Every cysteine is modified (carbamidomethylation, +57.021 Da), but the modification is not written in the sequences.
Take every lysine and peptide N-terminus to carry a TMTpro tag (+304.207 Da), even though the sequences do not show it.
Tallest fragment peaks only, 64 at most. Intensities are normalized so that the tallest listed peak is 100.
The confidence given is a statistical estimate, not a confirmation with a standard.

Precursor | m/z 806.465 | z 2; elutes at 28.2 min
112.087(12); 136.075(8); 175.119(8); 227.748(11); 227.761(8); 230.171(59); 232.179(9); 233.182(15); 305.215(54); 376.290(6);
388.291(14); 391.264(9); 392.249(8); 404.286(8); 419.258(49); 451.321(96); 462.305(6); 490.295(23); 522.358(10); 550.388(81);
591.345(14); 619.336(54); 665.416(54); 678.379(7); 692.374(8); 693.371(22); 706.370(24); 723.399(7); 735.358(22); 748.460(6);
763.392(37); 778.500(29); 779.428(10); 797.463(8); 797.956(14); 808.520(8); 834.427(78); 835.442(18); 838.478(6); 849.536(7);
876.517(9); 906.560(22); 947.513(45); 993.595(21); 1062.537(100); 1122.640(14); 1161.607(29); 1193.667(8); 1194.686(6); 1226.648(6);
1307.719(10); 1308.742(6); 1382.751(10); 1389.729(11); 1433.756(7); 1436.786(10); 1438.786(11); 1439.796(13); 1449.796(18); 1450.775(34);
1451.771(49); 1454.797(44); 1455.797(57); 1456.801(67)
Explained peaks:
451.32,y_1
550.39,y_2
665.42,y_3
778.50,y_4
849.54,y_5
906.56,y_6
993.60,y_7
1122.64,y_8
1193.67,y_9
419.26,b_1
490.30,b_2
619.34,b_3
706.37,b_4
763.39,b_5
834.43,b_6
947.51,b_7
1062.54,b_8
1161.61,b_9
391.26,a_1
462.31,a_2
591.35,a_3
678.38,a_4
797.46,precursor-18(2+)
797.96,precursor-17(2+)
305.22,tag ion
Candidates:
  NAESGAIDVK (prob. 99%)
Modifications: only the fixed ones
Molecular formula: C57[13C]14H120N14[15N]4O23
Intensity explained: 58%
Bonds covered: 9 of 9
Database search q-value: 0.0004

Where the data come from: This sample is of Homo sapiens origin. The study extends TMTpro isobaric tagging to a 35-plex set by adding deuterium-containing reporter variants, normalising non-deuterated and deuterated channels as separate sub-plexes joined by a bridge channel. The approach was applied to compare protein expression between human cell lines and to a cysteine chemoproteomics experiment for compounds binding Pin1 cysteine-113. Experimental condition: material: cells. Proteolysis was carried out with trypsin. Dissociation method: HCD.